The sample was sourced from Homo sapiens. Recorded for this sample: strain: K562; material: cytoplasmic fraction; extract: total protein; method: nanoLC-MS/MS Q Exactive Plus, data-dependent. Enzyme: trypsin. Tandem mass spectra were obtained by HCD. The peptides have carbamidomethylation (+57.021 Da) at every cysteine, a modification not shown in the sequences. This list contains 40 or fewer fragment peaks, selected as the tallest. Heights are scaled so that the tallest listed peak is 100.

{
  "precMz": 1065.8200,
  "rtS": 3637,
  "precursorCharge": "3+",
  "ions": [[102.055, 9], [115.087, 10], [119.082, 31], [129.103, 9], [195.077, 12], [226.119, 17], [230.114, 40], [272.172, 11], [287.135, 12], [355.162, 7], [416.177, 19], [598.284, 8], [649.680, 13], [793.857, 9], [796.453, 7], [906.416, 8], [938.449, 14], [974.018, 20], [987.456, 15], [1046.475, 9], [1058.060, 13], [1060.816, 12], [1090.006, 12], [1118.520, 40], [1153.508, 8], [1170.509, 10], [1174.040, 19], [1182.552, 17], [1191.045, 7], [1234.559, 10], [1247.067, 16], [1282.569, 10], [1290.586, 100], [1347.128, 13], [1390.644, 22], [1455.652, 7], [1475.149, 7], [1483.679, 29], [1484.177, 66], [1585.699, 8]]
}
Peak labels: 938.45: y16 2+, 1090.01: y19 2+ +STD, 1118.52: y20 2+ +G, 1182.55: y21 2+ +Q, 1247.07: y22 2+ +E, 1290.59: y23 2+ +S, 1347.13: y24 2+ +I, 1390.64: y25 2+ +S, 1483.68: y27 2+ +GE, 230.11: b2 +TQ, 287.14: b3 +G, 416.18: b4 +E, 987.46: y17-NH3 2+, 1174.04: y21-NH3 2+, 1475.15: y27-NH3 2+, 598.28: b6-H2O, 102.06: E immonium, 1484.18: y27 2+ 13C
Best hit: TQGESISEQGSTDNESCTNSELNSPLVRR, probability 90%
Chemical formula: C125H207N41O55S; Calculated monoisotopic mass: 3194.4382 Da; Cleavages seen: 10 of 28; Measured neutral mass: 3194.438 Da; Residues the ladder does not order: T1-Q2, S11-D13, N14-R29